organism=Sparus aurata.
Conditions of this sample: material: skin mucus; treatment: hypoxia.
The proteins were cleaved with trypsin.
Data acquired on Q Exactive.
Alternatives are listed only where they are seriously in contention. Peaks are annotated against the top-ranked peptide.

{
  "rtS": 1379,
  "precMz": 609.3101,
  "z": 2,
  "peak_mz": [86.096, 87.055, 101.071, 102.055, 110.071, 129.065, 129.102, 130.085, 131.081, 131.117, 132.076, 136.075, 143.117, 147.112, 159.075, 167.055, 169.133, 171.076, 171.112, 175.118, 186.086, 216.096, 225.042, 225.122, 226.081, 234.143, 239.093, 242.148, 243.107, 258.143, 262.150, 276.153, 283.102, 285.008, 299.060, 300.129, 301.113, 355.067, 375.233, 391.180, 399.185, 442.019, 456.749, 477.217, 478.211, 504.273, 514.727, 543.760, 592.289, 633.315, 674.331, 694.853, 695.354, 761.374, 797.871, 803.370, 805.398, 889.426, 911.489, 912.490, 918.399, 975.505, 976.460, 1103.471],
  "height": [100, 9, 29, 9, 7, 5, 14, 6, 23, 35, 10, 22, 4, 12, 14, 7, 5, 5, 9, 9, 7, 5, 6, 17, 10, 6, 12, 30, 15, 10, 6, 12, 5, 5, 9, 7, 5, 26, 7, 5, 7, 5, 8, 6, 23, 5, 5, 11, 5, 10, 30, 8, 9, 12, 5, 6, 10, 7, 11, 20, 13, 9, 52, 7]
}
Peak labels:
  86.096 imm. L/I
  101.071 imm. Q
  102.055 imm. E
  175.118 y1
  225.122 b2-NH3
  242.148 b2
  262.150 y2
  375.233 y3
  504.273 y4
  543.760 y9-H2O²⁺
  633.315 y5
  761.374 y6
  889.426 y7
  976.460 y8
Putative peptide: LQSQQEELSR (prob. 99%)
PTMs: none; Chemical formula: C49H84N16O20; Mass error: +0.7 ppm; Explained intensity: 37%; Backbone bonds with an ion: 8 of 9; Species: Sparus aurata; Residues the ladder does not order: L1-Q2
Probably mixed in: LGQDEPVSDEK [z=2] - y1 147.112, b2 171.112, y2 276.153, y3 391.180, y4 478.211, y6 674.331, y7 803.370, y8 918.399, y10 1103.471